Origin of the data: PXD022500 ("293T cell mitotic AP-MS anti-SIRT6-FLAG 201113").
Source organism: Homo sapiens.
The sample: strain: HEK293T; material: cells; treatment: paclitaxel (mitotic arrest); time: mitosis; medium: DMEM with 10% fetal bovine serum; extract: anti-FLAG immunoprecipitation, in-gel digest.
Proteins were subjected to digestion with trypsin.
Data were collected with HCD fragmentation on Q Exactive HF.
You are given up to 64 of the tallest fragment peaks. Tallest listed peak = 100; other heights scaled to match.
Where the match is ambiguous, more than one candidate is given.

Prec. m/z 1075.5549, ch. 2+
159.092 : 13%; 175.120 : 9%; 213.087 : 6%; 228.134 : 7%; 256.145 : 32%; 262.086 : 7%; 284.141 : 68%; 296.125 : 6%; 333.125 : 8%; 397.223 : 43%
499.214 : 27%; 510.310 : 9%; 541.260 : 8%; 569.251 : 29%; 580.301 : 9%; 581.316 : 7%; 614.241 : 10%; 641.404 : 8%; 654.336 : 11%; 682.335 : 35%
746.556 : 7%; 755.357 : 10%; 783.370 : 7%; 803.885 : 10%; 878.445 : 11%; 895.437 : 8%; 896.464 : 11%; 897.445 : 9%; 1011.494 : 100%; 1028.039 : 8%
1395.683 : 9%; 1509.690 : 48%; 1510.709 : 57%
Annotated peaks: 641.404 -> y5, 262.086 -> b2, 333.125 -> b3, 569.251 -> b5, 682.335 -> b6, 783.370 -> b7, 896.464 -> b8, 1011.494 -> b9, 1395.683 -> b13, 1509.690 -> b14, 755.357 -> b14^2, 803.885 -> b15^2, 878.445 -> b8-H2O, 654.336 -> a6, 213.087 -> DP internal, 256.145 -> PW-CO internal, 284.141 -> PW internal, 397.223 -> PWL internal, 499.214 -> PDTAN internal, 510.310 -> PWLI internal, 159.092 -> Imm-W
Best match: TC[+57.0215]AVHITLDPDTANPWLIL (secure)
Modifications: carbamidomethylation on C2
Calculated mass: 2149.0878 Da
Backbone bonds with an ion: 10 of 18
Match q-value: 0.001
Protein: E3 ubiquitin-protein ligase TRIM21 (TRIM21, P19474)
Residues: 284-302
Organism: Homo sapiens
Measured neutral mass: 2149.095 Da
Order taken from the database: T1-C2, V4-H5, P10-A13, W16-L19